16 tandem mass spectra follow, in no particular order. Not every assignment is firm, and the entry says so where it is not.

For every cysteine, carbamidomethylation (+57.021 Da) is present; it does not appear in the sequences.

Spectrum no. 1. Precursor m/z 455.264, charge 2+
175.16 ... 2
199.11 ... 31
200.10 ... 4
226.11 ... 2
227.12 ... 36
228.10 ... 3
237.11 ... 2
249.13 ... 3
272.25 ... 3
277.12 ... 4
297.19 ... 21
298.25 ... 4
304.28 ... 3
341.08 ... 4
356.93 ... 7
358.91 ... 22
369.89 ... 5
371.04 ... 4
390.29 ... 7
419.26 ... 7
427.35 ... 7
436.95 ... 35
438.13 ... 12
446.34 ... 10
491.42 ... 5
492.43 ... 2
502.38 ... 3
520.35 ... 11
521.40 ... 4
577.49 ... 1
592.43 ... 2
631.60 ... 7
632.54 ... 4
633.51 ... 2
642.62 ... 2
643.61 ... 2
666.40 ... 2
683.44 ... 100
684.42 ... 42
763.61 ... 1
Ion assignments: 175.16 -> y1 +R; 272.25 -> y2 +P; 419.26 -> y3 +F; 520.35 -> y4 +T; 683.44 -> y5 +Y; 227.12 -> b2 +LI; 390.29 -> b3 +Y; 491.42 -> b4 +T; 502.38 -> y4-H2O; 199.11 -> a2; 446.34 -> prec-H2O(2+); 492.43 -> b4 iso1; 521.40 -> y4 iso1; 684.42 -> y5 iso1
ID: LIYTFPR (0.85) or something else (0.15)

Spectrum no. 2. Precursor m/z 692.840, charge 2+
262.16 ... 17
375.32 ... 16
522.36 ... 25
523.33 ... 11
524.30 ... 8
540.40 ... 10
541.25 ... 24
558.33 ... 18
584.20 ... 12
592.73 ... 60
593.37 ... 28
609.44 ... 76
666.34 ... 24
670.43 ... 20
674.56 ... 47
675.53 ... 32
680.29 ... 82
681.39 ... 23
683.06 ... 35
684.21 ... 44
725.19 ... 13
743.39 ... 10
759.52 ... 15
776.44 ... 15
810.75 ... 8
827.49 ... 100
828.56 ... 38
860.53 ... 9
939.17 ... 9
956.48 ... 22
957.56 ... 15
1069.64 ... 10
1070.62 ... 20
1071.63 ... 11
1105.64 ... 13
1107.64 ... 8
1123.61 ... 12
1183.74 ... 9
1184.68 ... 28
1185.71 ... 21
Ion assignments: no ion series assigned
ID: unknown

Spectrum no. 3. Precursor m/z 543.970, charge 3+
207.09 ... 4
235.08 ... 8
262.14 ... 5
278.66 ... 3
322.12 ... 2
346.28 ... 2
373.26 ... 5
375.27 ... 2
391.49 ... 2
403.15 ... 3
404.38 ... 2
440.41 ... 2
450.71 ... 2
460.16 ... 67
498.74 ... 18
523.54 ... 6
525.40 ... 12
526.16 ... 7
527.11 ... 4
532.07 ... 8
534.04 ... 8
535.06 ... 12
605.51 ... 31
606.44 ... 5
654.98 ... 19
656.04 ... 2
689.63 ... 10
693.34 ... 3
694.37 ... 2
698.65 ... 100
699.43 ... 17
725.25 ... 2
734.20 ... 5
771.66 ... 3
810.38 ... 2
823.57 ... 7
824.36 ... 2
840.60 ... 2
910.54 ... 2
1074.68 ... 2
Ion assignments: 278.66 -> y5(2+); 498.74 -> y9(2+); 605.51 -> y11(2+) +TL; 654.98 -> y12(2+) +V; 698.65 -> y13(2+) +S; 235.08 -> b2 +YA; 322.12 -> b3 +S; 1074.68 -> b10; 689.63 -> y13-H2O(2+); 460.16 -> y13-H2O(3+); 403.15 -> b4-H2O; 207.09 -> a2
ID: YASVTLPQVDGPVRK (0.90)

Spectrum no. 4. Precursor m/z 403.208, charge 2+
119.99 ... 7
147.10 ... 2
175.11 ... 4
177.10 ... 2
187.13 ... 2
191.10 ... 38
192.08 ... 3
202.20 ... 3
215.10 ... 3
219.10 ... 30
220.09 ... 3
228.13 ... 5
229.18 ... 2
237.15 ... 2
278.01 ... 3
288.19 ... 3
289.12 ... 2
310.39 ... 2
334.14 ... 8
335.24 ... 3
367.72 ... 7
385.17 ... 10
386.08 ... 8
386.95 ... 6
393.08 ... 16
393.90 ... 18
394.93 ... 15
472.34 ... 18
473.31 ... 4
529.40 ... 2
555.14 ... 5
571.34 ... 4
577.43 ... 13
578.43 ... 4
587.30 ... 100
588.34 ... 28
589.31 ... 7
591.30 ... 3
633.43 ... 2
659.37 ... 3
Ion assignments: 147.10 -> y1 +K; 472.34 -> y4 +PVE; 587.30 -> y5 +D; 367.72 -> y6(2+) +F; 219.10 -> b2 +AF; 334.14 -> b3 +D; 659.37 -> b6 +PVE; 191.10 -> a2; 119.99 -> F immonium; 473.31 -> y4 iso1; 588.34 -> y5 iso1
ID: AFDPVEK (0.60) or something else (0.40)

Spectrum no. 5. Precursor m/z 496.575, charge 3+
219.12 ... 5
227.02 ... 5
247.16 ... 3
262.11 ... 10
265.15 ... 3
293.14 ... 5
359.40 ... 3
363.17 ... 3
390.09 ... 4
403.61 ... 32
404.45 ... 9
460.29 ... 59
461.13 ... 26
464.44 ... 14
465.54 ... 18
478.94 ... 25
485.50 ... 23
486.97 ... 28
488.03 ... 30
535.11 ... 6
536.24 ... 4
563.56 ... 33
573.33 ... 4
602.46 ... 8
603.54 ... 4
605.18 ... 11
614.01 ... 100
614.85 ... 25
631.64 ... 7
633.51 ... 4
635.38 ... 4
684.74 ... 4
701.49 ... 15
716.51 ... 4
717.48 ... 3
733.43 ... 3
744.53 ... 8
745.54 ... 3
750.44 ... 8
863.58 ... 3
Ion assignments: 485.50 -> y8(2+); 535.11 -> y9(2+) +V; 563.56 -> y10(2+) +G; 363.17 -> b3 +TCT; 262.11 -> y2 or b2; 614.01 -> y11(2+) or b11(2+)
ID: TCTGVLCSHPLSR (0.50) or something else (0.50)

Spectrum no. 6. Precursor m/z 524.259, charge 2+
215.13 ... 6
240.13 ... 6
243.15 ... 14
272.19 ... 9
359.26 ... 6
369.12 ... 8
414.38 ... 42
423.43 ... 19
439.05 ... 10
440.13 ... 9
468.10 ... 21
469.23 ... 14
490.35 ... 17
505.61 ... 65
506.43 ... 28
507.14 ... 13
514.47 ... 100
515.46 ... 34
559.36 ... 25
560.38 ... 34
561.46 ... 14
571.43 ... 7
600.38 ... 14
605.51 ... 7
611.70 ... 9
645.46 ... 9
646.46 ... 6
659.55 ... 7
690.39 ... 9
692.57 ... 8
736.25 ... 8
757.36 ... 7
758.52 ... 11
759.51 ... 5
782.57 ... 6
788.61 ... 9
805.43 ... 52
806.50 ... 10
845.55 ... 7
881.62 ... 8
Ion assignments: 490.35 -> y3 +WER; 690.39 -> y5 +SI; 805.43 -> y6 +D; 243.15 -> b2 +LE; 215.13 -> a2; 845.55 -> a7; 806.50 -> y6 iso1
ID: LEDSIWER (0.70) or something else (0.30)

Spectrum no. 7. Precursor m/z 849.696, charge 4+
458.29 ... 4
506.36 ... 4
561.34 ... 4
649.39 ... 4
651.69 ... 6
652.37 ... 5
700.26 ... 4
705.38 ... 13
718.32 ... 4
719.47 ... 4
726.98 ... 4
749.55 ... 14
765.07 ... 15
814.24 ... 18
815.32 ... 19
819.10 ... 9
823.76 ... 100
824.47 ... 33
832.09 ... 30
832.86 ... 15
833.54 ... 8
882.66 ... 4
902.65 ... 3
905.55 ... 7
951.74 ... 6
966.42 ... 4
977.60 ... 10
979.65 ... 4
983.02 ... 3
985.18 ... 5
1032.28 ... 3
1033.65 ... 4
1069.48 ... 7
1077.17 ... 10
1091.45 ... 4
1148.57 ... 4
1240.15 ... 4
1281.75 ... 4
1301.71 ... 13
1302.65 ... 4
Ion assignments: no ion series assigned
ID: unidentified

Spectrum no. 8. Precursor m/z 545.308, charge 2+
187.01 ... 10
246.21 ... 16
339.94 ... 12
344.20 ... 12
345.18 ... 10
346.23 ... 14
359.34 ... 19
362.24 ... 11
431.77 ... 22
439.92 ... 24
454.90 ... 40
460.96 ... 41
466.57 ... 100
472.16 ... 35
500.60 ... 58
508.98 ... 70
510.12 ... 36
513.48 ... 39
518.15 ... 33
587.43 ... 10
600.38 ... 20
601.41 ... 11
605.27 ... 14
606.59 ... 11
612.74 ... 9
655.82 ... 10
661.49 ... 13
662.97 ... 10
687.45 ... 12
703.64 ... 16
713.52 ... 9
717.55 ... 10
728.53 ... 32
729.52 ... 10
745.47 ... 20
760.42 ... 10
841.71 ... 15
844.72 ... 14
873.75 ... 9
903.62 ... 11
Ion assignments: 246.21 -> y2 +AR; 359.34 -> y3 +L; 728.53 -> y6 +QQI; 841.71 -> y7 +L; 362.24 -> b3 +M(ox)TL; 844.72 -> b7; 344.20 -> b3-H2O; 713.52 -> b6-H2O; 472.16 -> y4 or y8(2+); 600.38 -> y5 or b5-H2O; 729.52 -> y6 iso1
ID: M(ox)TLQQILAR (0.95)

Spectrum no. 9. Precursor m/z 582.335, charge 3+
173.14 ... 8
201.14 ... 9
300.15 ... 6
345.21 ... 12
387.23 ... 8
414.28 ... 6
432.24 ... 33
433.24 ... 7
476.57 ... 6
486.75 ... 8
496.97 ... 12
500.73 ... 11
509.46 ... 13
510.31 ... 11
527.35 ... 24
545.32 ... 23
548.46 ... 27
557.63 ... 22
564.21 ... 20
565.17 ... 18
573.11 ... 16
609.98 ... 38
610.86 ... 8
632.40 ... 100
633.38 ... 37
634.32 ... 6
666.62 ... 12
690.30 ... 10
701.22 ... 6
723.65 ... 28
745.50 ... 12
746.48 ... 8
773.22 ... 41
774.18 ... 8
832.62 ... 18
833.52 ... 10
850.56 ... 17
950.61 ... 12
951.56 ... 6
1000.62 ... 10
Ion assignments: no ion series assigned
ID: none found

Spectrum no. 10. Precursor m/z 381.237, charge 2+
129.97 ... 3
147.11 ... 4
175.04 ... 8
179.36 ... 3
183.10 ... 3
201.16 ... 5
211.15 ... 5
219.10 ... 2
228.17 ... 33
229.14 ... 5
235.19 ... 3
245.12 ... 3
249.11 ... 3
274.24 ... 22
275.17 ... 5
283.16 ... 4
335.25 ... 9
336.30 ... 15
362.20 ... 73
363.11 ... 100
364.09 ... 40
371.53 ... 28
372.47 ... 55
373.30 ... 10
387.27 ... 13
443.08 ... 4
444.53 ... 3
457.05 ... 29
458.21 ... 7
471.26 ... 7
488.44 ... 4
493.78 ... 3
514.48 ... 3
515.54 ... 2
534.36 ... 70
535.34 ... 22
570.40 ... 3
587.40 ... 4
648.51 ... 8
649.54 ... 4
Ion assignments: 175.04 -> y1 +R; 274.24 -> y2 +V; 387.27 -> y3 +L; 648.51 -> y6 +GFG; 488.44 -> b5; 587.40 -> b6 +V; 372.47 -> prec-H2O(2+); 649.54 -> y6 iso1
ID: LGFGLVR (0.75) or something else (0.25)

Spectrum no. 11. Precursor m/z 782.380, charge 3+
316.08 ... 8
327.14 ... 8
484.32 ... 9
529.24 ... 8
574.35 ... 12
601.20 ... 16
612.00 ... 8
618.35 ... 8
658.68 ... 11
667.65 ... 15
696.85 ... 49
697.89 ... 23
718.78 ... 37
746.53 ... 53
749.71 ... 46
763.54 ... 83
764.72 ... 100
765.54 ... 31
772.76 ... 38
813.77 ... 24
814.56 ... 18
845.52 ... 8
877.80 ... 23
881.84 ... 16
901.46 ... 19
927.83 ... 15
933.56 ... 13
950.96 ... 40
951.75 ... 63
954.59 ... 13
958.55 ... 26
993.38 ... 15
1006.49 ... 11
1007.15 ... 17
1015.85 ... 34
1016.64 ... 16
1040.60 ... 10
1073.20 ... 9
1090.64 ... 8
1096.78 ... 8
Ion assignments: no ion series assigned
ID: not identified

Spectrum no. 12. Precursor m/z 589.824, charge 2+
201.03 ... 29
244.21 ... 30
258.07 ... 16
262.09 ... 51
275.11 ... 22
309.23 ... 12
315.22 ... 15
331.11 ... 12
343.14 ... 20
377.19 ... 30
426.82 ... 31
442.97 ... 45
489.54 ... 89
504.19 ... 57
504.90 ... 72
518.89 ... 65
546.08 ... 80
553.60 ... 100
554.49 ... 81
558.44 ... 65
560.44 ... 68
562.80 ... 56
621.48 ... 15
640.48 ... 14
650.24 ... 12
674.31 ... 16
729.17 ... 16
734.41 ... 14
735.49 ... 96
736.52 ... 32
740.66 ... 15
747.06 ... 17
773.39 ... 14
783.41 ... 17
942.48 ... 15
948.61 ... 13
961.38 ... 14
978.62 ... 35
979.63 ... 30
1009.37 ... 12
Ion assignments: no ion series assigned
ID: no reliable match

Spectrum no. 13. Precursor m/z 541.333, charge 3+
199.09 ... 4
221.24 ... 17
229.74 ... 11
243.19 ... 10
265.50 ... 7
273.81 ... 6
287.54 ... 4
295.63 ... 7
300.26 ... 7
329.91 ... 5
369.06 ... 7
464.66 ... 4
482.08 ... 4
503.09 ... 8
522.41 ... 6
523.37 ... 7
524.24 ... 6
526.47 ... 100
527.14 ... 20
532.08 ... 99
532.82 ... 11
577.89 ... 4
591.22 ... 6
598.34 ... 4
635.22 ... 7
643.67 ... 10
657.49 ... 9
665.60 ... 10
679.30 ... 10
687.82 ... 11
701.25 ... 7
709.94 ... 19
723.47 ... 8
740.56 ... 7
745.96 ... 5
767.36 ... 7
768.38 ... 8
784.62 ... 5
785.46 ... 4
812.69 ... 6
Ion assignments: no ion series assigned
ID: unknown

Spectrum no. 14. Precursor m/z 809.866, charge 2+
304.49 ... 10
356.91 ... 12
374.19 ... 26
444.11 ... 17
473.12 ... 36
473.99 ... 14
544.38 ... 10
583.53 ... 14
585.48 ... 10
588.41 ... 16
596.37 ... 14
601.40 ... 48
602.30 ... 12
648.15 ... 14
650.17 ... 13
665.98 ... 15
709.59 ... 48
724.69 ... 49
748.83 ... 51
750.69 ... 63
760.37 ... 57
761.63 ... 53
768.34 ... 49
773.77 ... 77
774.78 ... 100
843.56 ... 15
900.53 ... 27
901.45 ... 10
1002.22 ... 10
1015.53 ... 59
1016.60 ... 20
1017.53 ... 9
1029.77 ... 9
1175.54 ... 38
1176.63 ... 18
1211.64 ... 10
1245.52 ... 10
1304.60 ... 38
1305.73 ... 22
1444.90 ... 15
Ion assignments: no ion series assigned
ID: unknown

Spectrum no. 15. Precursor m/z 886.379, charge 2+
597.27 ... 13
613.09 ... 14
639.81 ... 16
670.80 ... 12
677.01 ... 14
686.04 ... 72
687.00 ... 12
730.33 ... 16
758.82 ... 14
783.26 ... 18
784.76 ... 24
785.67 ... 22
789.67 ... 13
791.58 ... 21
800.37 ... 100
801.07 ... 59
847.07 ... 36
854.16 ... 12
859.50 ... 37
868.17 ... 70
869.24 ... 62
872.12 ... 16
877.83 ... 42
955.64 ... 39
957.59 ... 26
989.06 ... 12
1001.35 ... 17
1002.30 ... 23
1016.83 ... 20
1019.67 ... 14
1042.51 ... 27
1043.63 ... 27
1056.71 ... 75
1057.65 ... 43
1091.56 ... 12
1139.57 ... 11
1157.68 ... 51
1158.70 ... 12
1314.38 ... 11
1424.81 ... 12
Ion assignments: no ion series assigned
ID: no peptide assigned

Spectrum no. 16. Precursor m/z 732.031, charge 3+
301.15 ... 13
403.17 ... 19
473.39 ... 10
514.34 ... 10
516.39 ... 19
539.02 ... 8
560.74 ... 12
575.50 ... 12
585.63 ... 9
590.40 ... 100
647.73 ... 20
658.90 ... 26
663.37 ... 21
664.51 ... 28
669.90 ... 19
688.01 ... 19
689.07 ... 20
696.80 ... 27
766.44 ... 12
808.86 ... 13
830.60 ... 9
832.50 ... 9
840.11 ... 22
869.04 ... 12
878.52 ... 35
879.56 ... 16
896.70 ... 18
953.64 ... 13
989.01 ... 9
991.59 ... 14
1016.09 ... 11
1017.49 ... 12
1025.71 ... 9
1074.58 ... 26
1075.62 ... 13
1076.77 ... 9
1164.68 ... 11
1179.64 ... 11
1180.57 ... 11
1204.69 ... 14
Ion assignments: no ion series assigned
ID: unidentified

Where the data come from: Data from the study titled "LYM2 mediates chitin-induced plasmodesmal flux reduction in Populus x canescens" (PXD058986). Material from Populus tremula x Populus alba was analysed. The peptides come from proteins digested with trypsin. Spectra were acquired on LTQ Orbitrap Velos. Low-resolution MS/MS; allow 0.5 m/z on fragment masses.